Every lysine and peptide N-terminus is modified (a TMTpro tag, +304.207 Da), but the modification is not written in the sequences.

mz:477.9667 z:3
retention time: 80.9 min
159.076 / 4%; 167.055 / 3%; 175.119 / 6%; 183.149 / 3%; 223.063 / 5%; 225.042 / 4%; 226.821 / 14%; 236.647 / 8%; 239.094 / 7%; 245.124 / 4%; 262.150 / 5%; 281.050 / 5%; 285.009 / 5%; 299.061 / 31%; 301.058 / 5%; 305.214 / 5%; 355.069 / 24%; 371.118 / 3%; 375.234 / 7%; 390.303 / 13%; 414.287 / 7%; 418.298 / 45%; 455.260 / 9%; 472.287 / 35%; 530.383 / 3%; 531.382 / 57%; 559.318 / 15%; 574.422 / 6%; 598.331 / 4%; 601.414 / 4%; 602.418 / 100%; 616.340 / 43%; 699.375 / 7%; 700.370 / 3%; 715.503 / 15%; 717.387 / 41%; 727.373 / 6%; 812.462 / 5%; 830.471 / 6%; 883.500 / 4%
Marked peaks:
159.076 internal TG
175.119 y(1)
236.647 y(4)^2
245.124 y(2)-NH3
262.150 y(2)
305.214 whole tag
375.234 y(3)
390.303 a(1)
418.298 b(1)
455.260 y(4)-NH3
472.287 y(4)
531.382 b(2)
559.318 y(5)
574.422 a(3)
598.331 y(6)-H2O
602.418 b(3)
616.340 y(6)
699.375 y(7)-H2O
715.503 b(4)
717.387 y(7)
812.462 y(8)-H2O
830.471 y(8)
883.500 y(9)-H2O
Best candidate: ILALTGSPLSR, almost certain
Molecular formula: C58[13C]7H115N15[15N]2O18
Theoretical neutral mass: 1430.8782 Da
Mass error: +0.1 ppm
Share of listed intensity explained: 77%
Backbone bonds with an ion: 10 of 10
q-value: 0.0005
Source protein: PLD phosphodiesterase domain-containing protein (Bd1257, Q6MNJ6)
Precursor neutral mass: 1430.878 Da
Stretches of unproven order: none

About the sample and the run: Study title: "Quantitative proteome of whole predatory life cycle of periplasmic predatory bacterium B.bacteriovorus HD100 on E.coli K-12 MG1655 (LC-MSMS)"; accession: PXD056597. Origin (species): Bdellovibrio bacteriovorus HD100. The digesting enzyme was trypsin. Note that the instrument was Orbitrap Fusion Lumos.